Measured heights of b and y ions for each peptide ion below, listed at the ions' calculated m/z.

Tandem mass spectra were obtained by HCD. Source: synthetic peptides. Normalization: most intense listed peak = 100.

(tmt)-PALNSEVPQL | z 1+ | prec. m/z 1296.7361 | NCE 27
* 1165.641|6 "b(9)"
* 1037.583|1 "b(8)"
* 940.530|100 "b(7)"
* 841.462|34 "b(6)"
* 712.419|4 "b(5)"
* 625.387|6 "b(4)"
* 511.344|5 "b(3)"
* 398.260|3 "b(2)"
* 357.213|3 "y(3)"

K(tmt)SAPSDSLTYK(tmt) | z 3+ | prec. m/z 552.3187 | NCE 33
* 1015.562|3 "b(8)"
* 902.478|15 "b(7)"
* 840.503|6 "y(5)"
* 815.446|12 "b(6)"
* 753.471|11 "y(4)"
* 700.419|6 "b(5)"
* 640.387|100 "y(3)"
* 570.311|5 "y(8) 2+"
* 558.809|10 "b(9) 2+"
* 539.339|88 "y(2)"
* 516.334|87 "b(3)"
* 508.285|5 "b(8) 2+"
* 451.743|22 "b(7) 2+"
* 445.297|11 "b(2)"
* 408.227|5 "b(6) 2+"
* 376.276|71 "y(1)"
* 320.697|2 "y(3) 2+"
* 307.197|3 "b(4) 2+"

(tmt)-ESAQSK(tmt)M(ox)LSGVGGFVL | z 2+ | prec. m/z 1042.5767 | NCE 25
* 1725.941|1 "y(15)"
* 1439.813|1 "y(12)"
* 1436.782|2 "b(9)"
* 1349.750|2 "b(8)"
* 1089.630|3 "b(6)"
* 995.523|1 "y(10)"
* 977.029|100 "b(15) 2+"
* 927.495|57 "b(14) 2+"
* 853.961|14 "b(13) 2+"
* 825.450|13 "b(12) 2+"
* 796.940|43 "b(11) 2+"
* 747.405|6 "b(10) 2+"
* 735.404|2 "y(8)"
* 732.373|2 "b(5)"
* 718.895|9 "b(9) 2+"
* 675.379|5 "b(8) 2+"
* 648.372|3 "y(7)"
* 645.341|4 "b(4)"
* 591.350|1 "y(6)"
* 517.282|5 "b(3)"
* 446.245|2 "b(2)"
* 359.213|6 "b(1)"

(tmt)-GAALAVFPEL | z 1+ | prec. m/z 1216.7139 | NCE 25
* 1085.619|5 "b(9)"
* 859.524|96 "b(7)"
* 712.456|100 "b(6)"
* 613.387|57 "b(5)"
* 542.350|25 "b(4)"
* 505.266|5 "y(4)"
* 429.266|10 "b(3)"
* 358.229|2 "b(2)"
* 358.197|5 "y(3)"

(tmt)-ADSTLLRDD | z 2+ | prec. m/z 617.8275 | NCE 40
* 934.448|14 "y(8)"
* 830.482|15 "b(6)"
* 819.421|67 "y(7)"
* 717.398|84 "b(5)"
* 604.314|100 "b(4)"
* 551.309|26 "b(8) 2+"
* 518.257|11 "y(4)"
* 503.266|23 "b(3)"
* 493.795|12 "b(7) 2+"
* 416.234|65 "b(2)"
* 405.173|11 "y(3)"
* 301.207|23 "b(1)"
* 249.072|13 "y(2)"

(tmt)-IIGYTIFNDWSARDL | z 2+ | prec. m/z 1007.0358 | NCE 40
* 1557.733|8 "y(13)"
* 1266.693|9 "b(9)"
* 1236.601|5 "y(10)"
* 1123.517|7 "y(9)"
* 1037.623|4 "b(7)"
* 976.448|4 "y(8)"
* 890.555|18 "b(6)"
* 862.405|5 "y(7)"
* 777.471|32 "b(5)"
* 747.378|81 "y(6)"
* 676.423|22 "b(4)"
* 561.299|10 "y(5)"
* 513.360|31 "b(3)"
* 474.267|7 "y(4)"
* 456.338|35 "b(2)"
* 403.230|8 "y(3)"
* 343.254|100 "b(1)"
* 247.129|4 "y(2)"

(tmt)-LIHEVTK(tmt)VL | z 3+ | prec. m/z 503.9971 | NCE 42
* 917.587|3 "y(6)"
* 788.544|7 "y(5)"
* 722.440|6 "b(4)"
* 689.476|19 "y(4)"
* 593.397|22 "b(3)"
* 588.428|11 "y(3)"
* 461.782|1 "b(6) 2+"
* 456.338|100 "b(2)"
* 411.258|5 "b(5) 2+"
* 361.724|33 "b(4) 2+"
* 343.254|44 "b(1)"
* 297.202|50 "b(3) 2+"
* 231.170|5 "y(2)"